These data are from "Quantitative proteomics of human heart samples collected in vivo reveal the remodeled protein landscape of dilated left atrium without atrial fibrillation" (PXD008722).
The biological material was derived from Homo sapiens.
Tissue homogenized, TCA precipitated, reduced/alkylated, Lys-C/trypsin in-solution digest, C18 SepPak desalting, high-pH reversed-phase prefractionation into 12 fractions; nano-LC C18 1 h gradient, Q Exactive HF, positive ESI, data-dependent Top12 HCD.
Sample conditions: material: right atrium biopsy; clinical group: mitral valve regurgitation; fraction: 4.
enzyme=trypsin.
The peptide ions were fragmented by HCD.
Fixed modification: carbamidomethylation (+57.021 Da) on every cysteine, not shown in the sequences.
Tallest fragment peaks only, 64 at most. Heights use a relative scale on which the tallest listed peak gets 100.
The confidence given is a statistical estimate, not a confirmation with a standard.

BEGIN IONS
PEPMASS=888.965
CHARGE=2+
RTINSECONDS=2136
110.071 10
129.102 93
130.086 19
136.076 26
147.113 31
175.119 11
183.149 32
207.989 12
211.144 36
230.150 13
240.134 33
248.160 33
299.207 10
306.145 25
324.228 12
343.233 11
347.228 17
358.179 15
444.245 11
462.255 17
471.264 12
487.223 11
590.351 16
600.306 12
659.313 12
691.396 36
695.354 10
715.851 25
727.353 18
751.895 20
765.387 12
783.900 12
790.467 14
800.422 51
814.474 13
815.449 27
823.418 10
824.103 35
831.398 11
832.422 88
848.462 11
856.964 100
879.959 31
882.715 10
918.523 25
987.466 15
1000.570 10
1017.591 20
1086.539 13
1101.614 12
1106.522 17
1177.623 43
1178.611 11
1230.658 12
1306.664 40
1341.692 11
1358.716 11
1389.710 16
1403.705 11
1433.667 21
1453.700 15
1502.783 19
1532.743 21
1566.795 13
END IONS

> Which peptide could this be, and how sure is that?
LPLM[Oxidation]ECVQVTKDVTK (near certain)

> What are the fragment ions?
{"y1": 147.113, "y2": 248.160, "y3": 347.228, "y4": 462.255, "y5": 590.351, "y6": 691.396, "y7": 790.467, "y8": 918.523, "y9": 1017.591, "y10": 1177.623, "y11": 1306.664, "y12": 1453.700, "y12++": 727.353, "y13": 1566.795, "y13++": 783.900, "y14++": 832.422, "b2": 211.144, "b3": 324.228, "b4": 471.264, "b5": 600.306, "b8": 987.466, "b9": 1086.539, "b12++": 715.851, "b13++": 765.387, "y1-H2O": 129.102, "y1-NH3": 130.086, "y2-H2O": 230.150, "y4-H2O": 444.245, "y9-NH3": 1000.570, "y12-CH4SO": 1389.710, "y12-CH4SO++": 695.354, "y13-CH4SO": 1502.783, "y13-CH4SO++": 751.895, "y14-CH4SO++": 800.422, "y14-H2O++": 823.418, "a2": 183.149, "prec-CH4SO++": 856.964, "prec-H2O++": 879.959, "internal PLM[Oxidation]": 358.179, "internal PLM[Oxidation]E": 487.223}